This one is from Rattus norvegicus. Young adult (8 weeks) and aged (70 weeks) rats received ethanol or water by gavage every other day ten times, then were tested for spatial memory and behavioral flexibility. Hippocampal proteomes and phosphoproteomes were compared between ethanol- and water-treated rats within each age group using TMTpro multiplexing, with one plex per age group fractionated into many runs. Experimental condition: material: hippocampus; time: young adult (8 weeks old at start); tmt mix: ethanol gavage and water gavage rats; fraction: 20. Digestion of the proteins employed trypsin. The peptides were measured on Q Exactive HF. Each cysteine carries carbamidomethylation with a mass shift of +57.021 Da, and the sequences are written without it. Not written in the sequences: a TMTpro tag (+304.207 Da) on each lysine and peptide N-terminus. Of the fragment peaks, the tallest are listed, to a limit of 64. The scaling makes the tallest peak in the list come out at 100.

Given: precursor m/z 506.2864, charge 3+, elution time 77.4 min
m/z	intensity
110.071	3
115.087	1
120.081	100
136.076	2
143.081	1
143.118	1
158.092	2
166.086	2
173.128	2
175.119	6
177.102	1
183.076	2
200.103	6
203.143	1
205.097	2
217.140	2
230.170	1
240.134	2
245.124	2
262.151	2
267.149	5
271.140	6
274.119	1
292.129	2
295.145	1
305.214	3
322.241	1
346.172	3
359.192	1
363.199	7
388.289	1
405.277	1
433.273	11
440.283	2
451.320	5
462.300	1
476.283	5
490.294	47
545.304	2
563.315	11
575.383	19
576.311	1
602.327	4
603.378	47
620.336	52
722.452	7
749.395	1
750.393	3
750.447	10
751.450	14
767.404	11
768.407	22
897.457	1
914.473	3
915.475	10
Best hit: QGLFFGSLTSR
Conf.: 0.99
Modifications: only the fixed ones
Calculated mass: 1515.8370 Da
Precursor error: +0.2 ppm
Bonds covered: 10 of 10
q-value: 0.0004
Observed mass: 1515.837 Da
Peak labels:
120.081: immonium F
158.092: y1-NH3
175.119: y1
177.102: internal FG-CO
205.097: internal FG
245.124: y2-NH3
262.151: y2
267.149: internal FF-CO
274.119: internal FGS-H2O
292.129: internal FGS
295.145: internal FF
305.214: whole tag
346.172: y3-NH3
359.192: internal GSLT
363.199: y3
405.277: a1
433.273: b1
462.300: a2
476.283: y4
490.294: b2
545.304: y5-H2O
563.315: y5
575.383: a3
602.327: y6-H2O
603.378: b3
620.336: y6
722.452: a4
749.395: y7-H2O
750.447: b4
767.404: y7
914.473: y8